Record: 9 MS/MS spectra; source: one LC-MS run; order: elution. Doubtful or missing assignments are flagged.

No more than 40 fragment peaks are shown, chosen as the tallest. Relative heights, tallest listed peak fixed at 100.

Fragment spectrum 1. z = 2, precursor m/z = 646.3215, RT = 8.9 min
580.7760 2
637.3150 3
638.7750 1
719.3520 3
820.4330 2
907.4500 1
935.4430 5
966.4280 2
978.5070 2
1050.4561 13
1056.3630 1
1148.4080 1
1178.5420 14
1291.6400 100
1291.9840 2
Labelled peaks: 935.4430 (y9), 1050.4561 (y10), 1178.5420 (y11), 580.7760 (y11-18^2), 637.3150 (p-18^2)
Candidate sequences:
#1 IKDDTGADVTTR	90%
Mods: none; Calculated mass: 1290.6416 Da; Organism: Periconia digitata; Neutral mass: 1290.628 Da

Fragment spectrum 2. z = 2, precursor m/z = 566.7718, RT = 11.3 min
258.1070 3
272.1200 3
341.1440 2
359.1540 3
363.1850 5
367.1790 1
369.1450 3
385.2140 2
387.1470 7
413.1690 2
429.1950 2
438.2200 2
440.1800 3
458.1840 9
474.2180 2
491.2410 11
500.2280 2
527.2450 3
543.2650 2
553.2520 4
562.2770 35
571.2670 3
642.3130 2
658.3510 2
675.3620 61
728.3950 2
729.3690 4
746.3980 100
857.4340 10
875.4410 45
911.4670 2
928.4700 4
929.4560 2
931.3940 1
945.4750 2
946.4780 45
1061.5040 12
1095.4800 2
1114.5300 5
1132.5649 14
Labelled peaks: 363.1850 (y3), 491.2410 (y4), 562.2770 (y5), 675.3620 (y6), 746.3980 (y7), 875.4410 (y8), 438.2200 (y8^2), 946.4780 (y9), 1061.5040 (y10), 258.1070 (b3), 387.1470 (b4), 458.1840 (b5), 571.2670 (b6), 474.2180 (y4-17), 728.3950 (y7-18), 729.3690 (y7-17), 857.4340 (y8-18), 928.4700 (y9-18), 929.4560 (y9-17), 553.2520 (b6-18), 359.1540 (a4), 272.1200 (AEA internal)
Candidate sequences:
#1 ADAEALAQSEK	99%
Mods: none; Calculated mass: 1131.5408 Da; Organism: Periconia digitata; Neutral mass: 1131.529 Da

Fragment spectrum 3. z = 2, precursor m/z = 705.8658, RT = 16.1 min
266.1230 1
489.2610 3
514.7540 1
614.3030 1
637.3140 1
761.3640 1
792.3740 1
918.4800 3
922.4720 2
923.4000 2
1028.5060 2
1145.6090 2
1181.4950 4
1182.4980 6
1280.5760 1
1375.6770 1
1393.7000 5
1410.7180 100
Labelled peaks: 489.2610 (y5), 918.4800 (y10), 1145.6090 (y12), 266.1230 (b2), 922.4720 (b9), 792.3740 (b8-17), 1410.7180 (p)
Candidate sequences:
#1 HQNLTGGTLLGGDK	60%
#2 another sequence or form	40%
Neutral mass: 1409.717 Da

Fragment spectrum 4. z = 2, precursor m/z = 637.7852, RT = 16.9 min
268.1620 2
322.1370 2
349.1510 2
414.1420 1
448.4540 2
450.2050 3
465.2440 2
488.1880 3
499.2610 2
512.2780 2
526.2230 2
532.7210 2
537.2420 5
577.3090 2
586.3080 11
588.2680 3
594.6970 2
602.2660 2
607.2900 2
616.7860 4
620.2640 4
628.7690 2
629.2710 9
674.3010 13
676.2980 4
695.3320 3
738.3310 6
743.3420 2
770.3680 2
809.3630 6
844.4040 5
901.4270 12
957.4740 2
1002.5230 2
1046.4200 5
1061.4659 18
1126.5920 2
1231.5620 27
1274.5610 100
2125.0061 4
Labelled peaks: 537.2420 (y5), 674.3010 (y6), 488.1880 (b5), 738.3310 (b7), 629.2710 (p-17^2), 1274.5610 (p)
Candidate sequences:
#1 GC[+57.0215]AQALHSM[+15.9949]GAR	90%
Mods: carbamidomethylation on C2 and oxidation on M9; Calculated mass: 1273.5656 Da; Organism: Periconia digitata; Neutral mass: 1273.556 Da

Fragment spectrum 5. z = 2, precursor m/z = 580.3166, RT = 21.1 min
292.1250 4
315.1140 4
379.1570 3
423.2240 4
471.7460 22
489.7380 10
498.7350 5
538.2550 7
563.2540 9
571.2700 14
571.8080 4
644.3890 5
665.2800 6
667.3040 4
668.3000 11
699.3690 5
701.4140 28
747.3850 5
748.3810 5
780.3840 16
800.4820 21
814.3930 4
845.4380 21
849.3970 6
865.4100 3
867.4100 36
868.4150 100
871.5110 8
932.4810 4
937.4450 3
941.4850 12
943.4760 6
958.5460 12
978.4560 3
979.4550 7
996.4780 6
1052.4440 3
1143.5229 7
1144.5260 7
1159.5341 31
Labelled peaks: 644.3890 (y6), 701.4140 (y7), 800.4820 (y8), 871.5110 (y9), 958.5460 (y10), 996.4780 (b11-17), 571.8080 (p-17^2)
Candidate sequences:
#1 SNSAVGLELAAK	90%
Mods: none; Calculated mass: 1158.6245 Da; Organism: Periconia digitata; Neutral mass: 1158.619 Da
Likely also present: YQSLESEFR/2 at m/z 579.77, with 292.1250 (b2), 379.1570 (b3), 538.2550 (y4), 780.3840 (y6), 867.4100 (y7)

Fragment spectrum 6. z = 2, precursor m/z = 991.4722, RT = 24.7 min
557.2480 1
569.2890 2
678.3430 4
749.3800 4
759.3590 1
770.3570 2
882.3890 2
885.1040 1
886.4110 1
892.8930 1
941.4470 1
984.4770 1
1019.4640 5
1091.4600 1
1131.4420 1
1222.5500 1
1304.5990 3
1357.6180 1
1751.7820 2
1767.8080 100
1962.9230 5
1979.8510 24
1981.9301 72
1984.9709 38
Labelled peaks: 678.3430 (y6), 749.3800 (y7), 1767.8080 (y18), 569.2890 (b5), 770.3570 (b8), 1304.5990 (b14), 1981.9301 (p)
Candidate sequences:
#1 TIPQEGSGGSGYVAPTFEGK	90%
Mods: none; Calculated mass: 1980.9429 Da; Organism: Periconia digitata; Neutral mass: 1980.930 Da

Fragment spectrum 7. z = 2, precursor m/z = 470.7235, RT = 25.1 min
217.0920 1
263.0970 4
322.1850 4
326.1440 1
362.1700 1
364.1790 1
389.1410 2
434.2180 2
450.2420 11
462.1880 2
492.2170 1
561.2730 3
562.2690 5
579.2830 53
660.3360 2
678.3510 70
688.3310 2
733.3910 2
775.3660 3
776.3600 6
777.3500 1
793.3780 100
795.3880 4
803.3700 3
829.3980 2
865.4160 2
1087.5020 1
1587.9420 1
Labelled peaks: 322.1850 (y2), 450.2420 (y3), 579.2830 (y4), 678.3510 (y5), 793.3780 (y6), 263.0970 (b2), 362.1700 (b3), 561.2730 (y4-18), 660.3360 (y5-18), 775.3660 (y6-18)
Candidate sequences:
#1 FDVEQFR	99%
Mods: none; Calculated mass: 939.4450 Da; Organism: Periconia digitata; Neutral mass: 939.432 Da

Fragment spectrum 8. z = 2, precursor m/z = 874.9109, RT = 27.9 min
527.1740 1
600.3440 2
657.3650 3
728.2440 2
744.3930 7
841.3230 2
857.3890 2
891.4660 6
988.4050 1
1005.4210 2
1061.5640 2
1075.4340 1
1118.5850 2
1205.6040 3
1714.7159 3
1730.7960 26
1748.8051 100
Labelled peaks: 600.3440 (y6), 657.3650 (y7), 744.3930 (y8), 891.4660 (y9), 1061.5640 (y11), 1118.5850 (y12), 1205.6040 (y13), 1005.4210 (b10), 527.1740 (b5-17), 728.2440 (b8-17), 841.3230 (b9-17), 988.4050 (b10-17), 1075.4340 (b11-17), 1748.8051 (p)
Candidate sequences:
#1 QNGDESGGLFSGPGGTLR	90%
Mods: none; Calculated mass: 1747.8125 Da; Organism: Periconia digitata; Neutral mass: 1747.807 Da

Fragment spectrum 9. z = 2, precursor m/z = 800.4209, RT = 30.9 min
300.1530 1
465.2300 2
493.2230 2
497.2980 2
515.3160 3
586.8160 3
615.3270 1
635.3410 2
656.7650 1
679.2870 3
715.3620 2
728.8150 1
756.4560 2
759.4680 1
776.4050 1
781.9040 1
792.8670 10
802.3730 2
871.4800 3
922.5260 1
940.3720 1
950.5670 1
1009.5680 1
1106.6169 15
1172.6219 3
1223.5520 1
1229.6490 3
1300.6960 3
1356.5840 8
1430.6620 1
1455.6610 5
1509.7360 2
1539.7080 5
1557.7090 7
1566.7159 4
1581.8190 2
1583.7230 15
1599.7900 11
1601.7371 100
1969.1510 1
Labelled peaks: 515.3160 (y5), 756.4560 (y8), 871.4800 (y9), 1172.6219 (y12), 586.8160 (y12^2), 1229.6490 (y13), 615.3270 (y13^2), 715.3620 (y15^2), 300.1530 (b3)
Candidate sequences:
#1 VAEAGPGFDGALPSIAK	90%
Mods: none; Calculated mass: 1598.8304 Da; Organism: Periconia digitata; Neutral mass: 1598.827 Da

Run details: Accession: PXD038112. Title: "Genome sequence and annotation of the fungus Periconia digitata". The specimen is from Periconia digitata. Recorded for this sample: strain: Y3 (CNCM I-4278); material: mycelium. Protein cleavage by trypsin. Acquisition was done on timsTOF Pro.